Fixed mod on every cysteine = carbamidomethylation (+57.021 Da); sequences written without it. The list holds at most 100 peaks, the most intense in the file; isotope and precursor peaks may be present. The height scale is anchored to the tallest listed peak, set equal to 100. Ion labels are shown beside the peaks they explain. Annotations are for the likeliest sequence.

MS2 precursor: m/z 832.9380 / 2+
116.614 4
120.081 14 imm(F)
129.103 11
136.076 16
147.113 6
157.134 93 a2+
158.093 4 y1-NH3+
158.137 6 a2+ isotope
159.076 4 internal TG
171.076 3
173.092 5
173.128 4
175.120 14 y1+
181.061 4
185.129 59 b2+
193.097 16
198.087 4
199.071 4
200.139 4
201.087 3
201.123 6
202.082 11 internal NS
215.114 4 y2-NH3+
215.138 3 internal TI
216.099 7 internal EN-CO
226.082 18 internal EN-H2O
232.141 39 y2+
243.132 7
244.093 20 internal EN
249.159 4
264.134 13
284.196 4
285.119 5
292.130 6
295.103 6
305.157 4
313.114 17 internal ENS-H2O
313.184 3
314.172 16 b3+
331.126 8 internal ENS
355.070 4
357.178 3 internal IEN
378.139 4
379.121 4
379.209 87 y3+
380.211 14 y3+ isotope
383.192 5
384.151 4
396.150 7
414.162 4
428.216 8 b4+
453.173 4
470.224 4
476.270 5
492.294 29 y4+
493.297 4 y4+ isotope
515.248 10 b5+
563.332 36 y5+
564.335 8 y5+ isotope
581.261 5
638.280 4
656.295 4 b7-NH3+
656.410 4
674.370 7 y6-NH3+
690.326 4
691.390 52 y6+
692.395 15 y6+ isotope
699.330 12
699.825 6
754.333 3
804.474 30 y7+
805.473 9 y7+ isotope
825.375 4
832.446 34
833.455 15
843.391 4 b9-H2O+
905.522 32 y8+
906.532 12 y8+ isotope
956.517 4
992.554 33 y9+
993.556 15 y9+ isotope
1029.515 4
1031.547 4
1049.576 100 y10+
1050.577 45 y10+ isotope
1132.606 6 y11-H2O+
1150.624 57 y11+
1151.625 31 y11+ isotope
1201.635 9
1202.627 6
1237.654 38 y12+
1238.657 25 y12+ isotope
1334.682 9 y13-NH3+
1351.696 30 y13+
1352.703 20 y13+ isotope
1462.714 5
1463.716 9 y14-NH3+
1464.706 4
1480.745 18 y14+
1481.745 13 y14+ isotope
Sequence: AIENSTGSTIQAIFGR 99%
Elemental formula: C71H117N21O25 | Calculated monoisotopic mass: 1663.8529 Da | Precursor error: +5.1 ppm | Explained intensity: 78% | Bond coverage: 14 of 15 | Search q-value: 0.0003

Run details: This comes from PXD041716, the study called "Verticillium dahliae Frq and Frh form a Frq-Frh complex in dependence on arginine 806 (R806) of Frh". Sample from Verticillium dahliae JR2. Sample conditions: strain: JR2; material: mycelium; medium: simulated xylem medium (liquid); time: 2 days. Digested with trypsin. The instrument was Q Exactive HF, and the fragmentation method was HCD.